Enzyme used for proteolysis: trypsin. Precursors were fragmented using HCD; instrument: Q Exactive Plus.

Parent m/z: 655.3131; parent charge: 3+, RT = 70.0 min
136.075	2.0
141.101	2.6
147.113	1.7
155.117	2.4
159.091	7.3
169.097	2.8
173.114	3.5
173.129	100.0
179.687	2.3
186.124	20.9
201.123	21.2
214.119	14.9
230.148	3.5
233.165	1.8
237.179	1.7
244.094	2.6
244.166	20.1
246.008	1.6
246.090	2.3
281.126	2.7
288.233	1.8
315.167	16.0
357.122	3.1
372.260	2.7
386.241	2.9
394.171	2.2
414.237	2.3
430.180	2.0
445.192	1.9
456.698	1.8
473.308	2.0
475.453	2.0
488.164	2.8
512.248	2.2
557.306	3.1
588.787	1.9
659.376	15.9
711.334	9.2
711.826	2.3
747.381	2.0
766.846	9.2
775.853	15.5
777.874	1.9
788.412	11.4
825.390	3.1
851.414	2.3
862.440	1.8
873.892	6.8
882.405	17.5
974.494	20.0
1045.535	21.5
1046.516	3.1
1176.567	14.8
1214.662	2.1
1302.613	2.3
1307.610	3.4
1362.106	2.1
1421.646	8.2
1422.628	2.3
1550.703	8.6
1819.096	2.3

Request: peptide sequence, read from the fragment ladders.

In neutral form, the 3+ precursor at m/z 655.3131 has a mass of 1962.917 Da.

y series, C-terminal residue first, counted from water plus a proton (19.018):
y1 147.113: +128.095 = K
y2 244.166: +97.053 = P
y3 372.260: +128.094 = K
y4 473.308: +101.048 = T
y ion 659.376: +186.068 = maybe W, or A + D, or E + G; order not shown
y ion 788.412: +129.036 = E
y ion 974.494: +186.082 = W
y ion 1045.535: +71.041 = A
y ion 1176.567: +131.032 = M
y ion 1307.610: +131.043 = M
y ion 1421.646: +114.036 = a gap consistent with N, or G + G
y ion 1550.703: +129.057 = E
Remaining mass between the last y ion and MH+: 413.22 = an unresolved gap

b series, read from the N-terminus, starting from a proton (1.007):
b2 201.123: +200.116 = maybe L/I + S, or T + V; order not shown
b3 315.167: +114.044 = N
b4 414.237: +99.070 = V

Reading, N- to C-terminus: <gap 200.116>NVE<gap 114.036>MMAWE<gap 186.068>TKPK (unresolved stretches are given as masses).

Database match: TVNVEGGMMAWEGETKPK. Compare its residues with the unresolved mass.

Gap 200.116 -> TV (200.116)
Gap 114.036 -> GG (114.043)
Gap 186.068 -> GE (186.064)
The whole peptide comes to 1962.918 Da, against 1962.917 measured.

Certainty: secure, 99%
Marked peaks: [(147.11, "y1"), (159.09, "imm. W"), (173.13, "a2"), (186.12, "int VN-CO"), (201.12, "b2"), (214.12, "int VN"), (230.15, "int TK"), (244.09, "int EGG"), (244.17, "y2"), (246.09, "int GGM"), (315.17, "b3"), (372.26, "y3"), (386.24, "a4"), (414.24, "b4"), (473.31, "y4"), (588.79, "y10++"), (659.38, "y6"), (711.33, "y13++"), (766.85, "y14-H2O++"), (775.85, "y14++"), (788.41, "y7"), (825.39, "y15++"), (873.89, "y16-NH3++"), (882.41, "y16++"), (974.49, "y8"), (1045.54, "y9"), (1176.57, "y10"), (1307.61, "y11"), (1421.65, "y13"), (1550.70, "y14")]